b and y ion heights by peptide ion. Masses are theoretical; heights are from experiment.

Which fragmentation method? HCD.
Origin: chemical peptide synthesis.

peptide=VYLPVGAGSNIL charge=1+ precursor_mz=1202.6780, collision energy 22
(376.223, 0.010) b3, (473.276, 0.010) b4, (572.344, 0.030) b5, (574.320, 0.040) y6, (629.366, 0.030) b6, (631.341, 0.270) y7, (700.403, 0.170) b7, (757.424, 0.070) b8
(827.462, 1.000) y9, (844.456, 0.080) b9, (940.546, 0.260) y10, (958.499, 0.130) b10, (1071.583, 0.550) b11

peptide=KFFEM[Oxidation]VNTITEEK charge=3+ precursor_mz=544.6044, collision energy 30
(147.113, 0.170) y1, (276.155, 0.290) y2, (350.162, 0.260) b5++, (405.198, 0.100) y3, (423.239, 0.120) b3, (506.246, 1.000) y4, (507.242, 0.320) b8++, (552.282, 0.300) b4
(619.330, 0.350) y5, (699.317, 0.420) b5, (720.377, 0.410) y6, (798.385, 0.210) b6, (834.420, 0.320) y7, (912.428, 0.110) b7, (933.489, 0.050) y8, (1013.476, 0.120) b8

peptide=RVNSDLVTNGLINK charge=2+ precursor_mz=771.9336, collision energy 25
(261.156, 1.000) y2, (374.240, 0.250) y3, (528.775, 0.500) b10++, (572.279, 0.250) b5, (784.431, 0.500) b7, (1056.543, 0.250) b10, (1169.627, 0.750) b11, (1282.711, 0.750) b12

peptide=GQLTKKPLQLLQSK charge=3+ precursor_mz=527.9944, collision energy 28
(186.087, 0.600) b2, (234.145, 0.080) y2, (299.171, 0.120) b3, (463.787, 0.080) y8++, (475.287, 0.120) y4, (527.835, 0.120) y9++, (588.372, 0.160) y5, (591.882, 0.160) y10++
(642.406, 0.680) y11++, (698.948, 1.000) y12++, (716.430, 0.120) y6, (926.567, 0.240) y8, (1054.662, 0.040) y9

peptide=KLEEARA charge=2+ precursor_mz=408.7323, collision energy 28
(242.186, 0.080) b2, (246.156, 0.040) y2, (317.193, 0.200) y3, (364.208, 0.030) b6++, (371.229, 0.020) b3, (446.236, 0.190) y4, (500.271, 0.020) b4, (575.278, 0.950) y5
(688.362, 1.000) y6

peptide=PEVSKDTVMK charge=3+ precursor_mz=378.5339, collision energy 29
(147.113, 0.870) y1, (227.103, 1.000) b2, (271.153, 0.020) b5++, (278.153, 0.880) y2, (326.171, 0.320) b3, (328.666, 0.250) b6++, (361.199, 0.060) y6++, (377.222, 0.220) y3
(379.190, 0.110) b7++, (404.715, 0.270) y7++, (413.203, 0.160) b4, (428.724, 0.020) b8++, (454.250, 0.180) y8++, (478.269, 0.320) y4, (518.771, 0.090) y9++, (593.296, 0.530) y5
(656.325, 0.060) b6, (721.391, 0.160) y6, (757.373, 0.060) b7, (808.423, 0.430) y7, (856.441, 0.030) b8

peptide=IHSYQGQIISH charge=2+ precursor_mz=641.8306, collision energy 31
(156.077, 0.680) y1, (243.109, 0.600) y2, (251.150, 1.000) b2, (299.171, 0.040) y5++, (338.182, 0.200) b3, (356.193, 0.170) y3, (407.696, 0.040) b7++, (469.277, 0.080) y4
(585.289, 0.680) y10++, (629.304, 0.060) b5, (654.357, 0.130) y6, (686.326, 0.030) b6, (782.416, 0.050) y7, (814.384, 0.180) b7, (927.468, 0.230) b8, (945.479, 0.150) y8
(1032.511, 0.720) y9, (1040.552, 0.110) b9, (1127.584, 0.070) b10

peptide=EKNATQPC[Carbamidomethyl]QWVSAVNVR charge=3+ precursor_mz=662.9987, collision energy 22
(175.119, 0.017) y1, (323.188, 0.034) y6++, (372.722, 0.034) y7++, (388.230, 0.052) y3, (443.225, 0.017) b4, (465.211, 0.017) b8++, (465.761, 0.034) y8++, (487.299, 0.103) y4
(529.240, 0.069) b9++, (544.273, 0.034) b5, (558.336, 0.138) y5, (609.806, 0.017) y10++, (622.280, 0.207) b10++, (645.368, 1.000) y6, (658.332, 0.793) y11++, (671.814, 0.207) b11++
(672.331, 0.379) b6, (715.330, 0.034) b12++, (722.362, 0.052) y12++, (744.436, 0.379) y7, (750.849, 0.017) b13++, (772.886, 0.017) y13++, (929.415, 0.034) b8, (930.516, 0.155) y8
(1057.473, 0.069) b9, (1058.574, 0.052) y9, (1243.552, 0.017) b10

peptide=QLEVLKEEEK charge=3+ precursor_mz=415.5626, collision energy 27
(147.113, 0.329) y1, (242.150, 0.053) b2, (276.155, 0.474) y2, (331.671, 0.487) y5++, (371.193, 0.026) b3, (388.213, 0.974) y6++, (405.198, 0.158) y3, (437.748, 0.908) y7++
(470.261, 0.039) b4, (485.266, 0.026) b8++, (502.269, 1.000) y8++, (534.241, 0.776) y4, (549.787, 0.184) b9++, (558.811, 0.290) y9++, (583.345, 0.026) b5, (662.336, 0.724) y5
(775.420, 0.421) y6, (874.488, 0.092) y7, (1003.531, 0.026) y8

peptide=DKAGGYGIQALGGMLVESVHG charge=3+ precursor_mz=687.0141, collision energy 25
(200.103, 0.020) y4++, (213.098, 0.130) y2, (244.129, 0.060) b2, (312.167, 0.040) y3, (314.158, 0.010) y6++, (315.166, 0.010) b3, (370.701, 0.090) y7++, (372.188, 0.020) b4
(381.693, 0.050) b8++, (399.199, 0.220) y4, (429.209, 0.010) b5, (436.221, 0.070) y8++, (445.722, 0.250) b9++, (464.731, 0.040) y9++, (481.241, 0.630) b10++, (493.242, 0.050) y10++
(528.241, 0.490) y5, (537.783, 0.260) b11++, (549.784, 0.140) y11++, (566.293, 0.150) b12++, (585.303, 0.090) y12++, (592.273, 0.040) b6, (594.804, 0.240) b13++, (627.310, 0.850) y6
(649.294, 0.120) b7, (660.324, 0.340) b14++, (716.866, 0.270) b15++, (734.385, 0.030) y15++, (740.394, 0.510) y7, (762.378, 0.150) b8, (766.401, 0.110) b16++, (830.922, 0.060) b17++
(871.434, 0.120) y8, (874.438, 0.030) b18++, (890.437, 0.110) b9, (908.457, 0.030) y19++, (928.456, 0.310) y9, (961.474, 0.420) b10, (985.477, 1.000) y10, (1074.558, 0.100) b11
(1098.561, 0.120) y11, (1131.579, 0.060) b12, (1169.598, 0.080) y12, (1188.601, 0.100) b13, (1319.641, 0.050) b14

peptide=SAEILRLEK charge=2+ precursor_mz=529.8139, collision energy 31
(147.113, 0.417) y1, (159.076, 0.958) b2, (276.155, 0.125) y2, (288.119, 0.958) b3, (386.258, 0.167) y6++, (389.239, 0.083) y3, (401.203, 0.125) b4, (450.779, 0.875) y7++
(486.298, 0.625) y8++, (545.341, 0.417) y4, (658.425, 1.000) y5, (670.388, 0.167) b6, (771.509, 0.875) y6, (783.472, 0.167) b7, (900.551, 1.000) y7, (912.515, 0.625) b8
(971.588, 0.042) y8

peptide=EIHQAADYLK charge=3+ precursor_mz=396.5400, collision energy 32
(147.113, 1.000) y1, (212.134, 0.044) y3++, (260.197, 0.911) y2, (423.260, 0.533) y3, (473.243, 0.089) y8++, (508.251, 0.067) b4, (538.287, 0.867) y4, (579.289, 0.044) b5
(609.324, 0.244) y5, (680.361, 0.067) y6

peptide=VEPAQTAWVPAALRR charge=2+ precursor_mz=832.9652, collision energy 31
(175.119, 0.080) y1, (229.118, 0.040) b2, (570.835, 0.020) y10++, (634.865, 0.030) y11++, (670.383, 0.010) y12++, (683.431, 0.110) y6, (697.352, 0.020) b7, (718.910, 1.000) y13++
(782.500, 0.040) y7, (783.431, 0.050) y14++, (883.431, 0.020) b8, (968.579, 0.040) y8, (982.499, 0.020) b9, (1039.616, 0.030) y9, (1140.664, 0.030) y10, (1268.722, 0.020) y11
(1436.812, 0.010) y13, (1490.811, 0.030) b14